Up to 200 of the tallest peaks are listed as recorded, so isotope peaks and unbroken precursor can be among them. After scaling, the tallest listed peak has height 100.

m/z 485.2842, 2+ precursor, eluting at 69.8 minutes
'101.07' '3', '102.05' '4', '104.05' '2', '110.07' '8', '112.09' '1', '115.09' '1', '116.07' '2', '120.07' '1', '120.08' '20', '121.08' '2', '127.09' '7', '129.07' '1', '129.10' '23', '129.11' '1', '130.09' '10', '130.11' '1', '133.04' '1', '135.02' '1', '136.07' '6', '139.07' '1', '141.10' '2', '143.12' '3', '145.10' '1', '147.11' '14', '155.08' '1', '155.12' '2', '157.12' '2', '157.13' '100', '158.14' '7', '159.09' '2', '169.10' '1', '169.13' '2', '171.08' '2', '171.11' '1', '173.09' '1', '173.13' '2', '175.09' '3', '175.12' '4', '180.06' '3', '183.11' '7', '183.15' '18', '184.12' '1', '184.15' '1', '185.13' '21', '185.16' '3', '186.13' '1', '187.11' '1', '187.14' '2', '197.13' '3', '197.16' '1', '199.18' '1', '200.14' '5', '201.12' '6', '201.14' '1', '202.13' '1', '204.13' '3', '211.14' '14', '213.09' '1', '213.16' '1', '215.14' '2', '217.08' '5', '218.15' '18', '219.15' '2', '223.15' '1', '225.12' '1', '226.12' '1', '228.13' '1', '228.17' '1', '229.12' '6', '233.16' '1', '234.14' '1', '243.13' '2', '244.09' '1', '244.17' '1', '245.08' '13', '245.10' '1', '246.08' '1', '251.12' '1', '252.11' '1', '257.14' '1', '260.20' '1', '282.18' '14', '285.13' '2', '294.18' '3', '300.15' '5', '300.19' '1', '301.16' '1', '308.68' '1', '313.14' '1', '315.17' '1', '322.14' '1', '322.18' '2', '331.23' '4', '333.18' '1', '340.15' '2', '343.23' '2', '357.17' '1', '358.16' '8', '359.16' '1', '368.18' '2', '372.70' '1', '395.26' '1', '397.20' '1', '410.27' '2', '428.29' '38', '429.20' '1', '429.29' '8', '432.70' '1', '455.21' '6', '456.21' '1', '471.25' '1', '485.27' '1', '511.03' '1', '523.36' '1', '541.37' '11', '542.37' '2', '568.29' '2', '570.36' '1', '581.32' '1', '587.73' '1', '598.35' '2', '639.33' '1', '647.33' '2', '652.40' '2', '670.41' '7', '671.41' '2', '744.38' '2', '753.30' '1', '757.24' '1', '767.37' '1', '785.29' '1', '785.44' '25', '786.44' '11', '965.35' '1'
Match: ALDELPIAK, 99%
PTMs: none
Molecular formula: C44H76N10O14
Monoisotopic mass: 968.5542 Da
Error: -0.4 ppm
Matched intensity: 72%
Precursor neutral mass: 968.554 Da
Order taken from the database: A1-L2
Peaks accounted for:
| m/z | ion |
|---|---|
| 147.11 | y1 |
| 218.15 | y2 |
| 331.23 | y3 |
| 428.29 | y4 |
| 541.37 | y5 |
| 670.41 | y6 |
| 785.44 | y7 |
| 185.13 | b2 |
| 300.15 | b3 |
| 429.20 | b4 |
| 639.33 | b6 |
| 129.10 | y1-H2O |
| 130.09 | y1-NH3 |
| 200.14 | y2-H2O |
| 201.12 | y2-NH3 |
| 410.27 | y4-H2O |
| 652.40 | y6-H2O |
| 157.13 | a2 |
| 183.15 | internal-LP-CO |
| 211.14 | internal-LP |
| 215.14 | internal-EL-CO |
| 217.08 | internal-DE-CO |
| 225.12 | internal-EL-H2O |
| 229.12 | internal-LD |
| 243.13 | internal-EL |
| 245.08 | internal-DE |
| 282.18 | internal-PIA |
| 340.15 | internal-LDE-H2O |
| 358.16 | internal-LDE |
| 395.26 | internal-LPIA |
| 455.21 | internal-DELP |
| 471.25 | internal-LDEL |
| 102.05 | imm(E) |
| 130.11 | y1-H2O isotope |
| 158.14 | a2 isotope |
| 184.15 | internal-LP-CO isotope |
| 186.13 | b2 isotope |
| 201.14 | y2-H2O isotope |
| 202.13 | y2-NH3 isotope |
| 219.15 | y2 isotope |
| 246.08 | internal-DE isotope |
| 301.16 | b3 isotope |
| 359.16 | internal-LDE isotope |
| 429.29 | y4 isotope |
| 456.21 | internal-DELP isotope |
| 542.37 | y5 isotope |
| 671.41 | y6 isotope |
| 786.44 | y7 isotope |

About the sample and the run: Digestion of the proteins employed trypsin. MS instrument: Q Exactive | fragmentation: HCD.